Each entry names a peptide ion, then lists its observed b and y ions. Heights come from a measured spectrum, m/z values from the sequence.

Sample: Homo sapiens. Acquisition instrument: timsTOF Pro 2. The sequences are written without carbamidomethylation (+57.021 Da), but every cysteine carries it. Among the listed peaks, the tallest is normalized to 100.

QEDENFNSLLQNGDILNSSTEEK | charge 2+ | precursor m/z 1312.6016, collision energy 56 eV
1547.755 = 43 = y14; 1434.671 = 30 = y13; 1318.591 = 54 = b11; 1306.612 = 31 = y12; 1192.569 = 44 = y11; 1190.532 = 28 = b10; 1077.448 = 40 = b9; 1020.521 = 60 = y9;
964.364 = 46 = b8; 907.437 = 37 = y8; 877.332 = 39 = b7; 794.353 = 46 = y7; 763.289 = 43 = b6; 680.310 = 66 = y6; 616.221 = 76 = b5; 593.278 = 28 = y5;
506.246 = 100 = y4; 502.178 = 74 = b4; 276.155 = 49 = y2

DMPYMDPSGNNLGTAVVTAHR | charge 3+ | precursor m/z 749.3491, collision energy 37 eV
1138.633 = 27 = y11; 1024.590 = 24 = y10; 911.506 = 18 = y9; 854.484 = 50 = y8; 804.908 = 23 = y16^2+; 753.437 = 34 = y7; 747.395 = 100 = y15^2+; 682.399 = 47 = y6;
638.231 = 26 = b5; 583.331 = 61 = y5; 507.191 = 46 = b4; 484.263 = 89 = y4

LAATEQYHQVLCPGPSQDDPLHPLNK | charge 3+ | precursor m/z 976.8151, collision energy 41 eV
1514.760 = 21 = y14; 1417.707 = 28 = y13; 1414.678 = 31 = b12; 1360.686 = 47 = y12; 1263.633 = 52 = y11; 1254.648 = 35 = b11; 1229.576 = 39 = b22^2+; 1222.095 = 35 = y21^2+;
1176.601 = 19 = y10; 1158.066 = 17 = y20^2+; 1141.564 = 29 = b10; 1048.542 = 18 = y9; 1042.495 = 36 = b9; 1008.004 = 43 = y18^2+; 998.465 = 40 = b18^2+; 943.975 = 16 = y17^2+;
933.515 = 11 = y8; 894.441 = 100 = y16^2+; 837.899 = 59 = y15^2+; 818.488 = 88 = y7; 784.880 = 44 = b14^2+; 757.884 = 55 = y14^2+; 709.357 = 5 = y13^2+; 707.843 = 67 = b12^2+;
680.846 = 58 = y12^2+; 627.828 = 40 = b11^2+; 614.314 = 32 = b6; 608.352 = 34 = y5; 571.285 = 81 = b10^2+; 486.256 = 60 = b5; 471.293 = 96 = y4; 409.748 = 48 = y7^2+;
374.240 = 56 = y3; 357.213 = 45 = b4; 261.156 = 65 = y2; 256.166 = 36 = b3

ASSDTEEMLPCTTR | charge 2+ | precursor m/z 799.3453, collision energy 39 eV
1136.507 = 95 = y9; 1007.465 = 53 = y8; 878.422 = 58 = y7; 851.309 = 56 = b8; 747.382 = 43 = y6; 634.298 = 100 = y5; 462.183 = 35 = b5; 361.135 = 7 = b4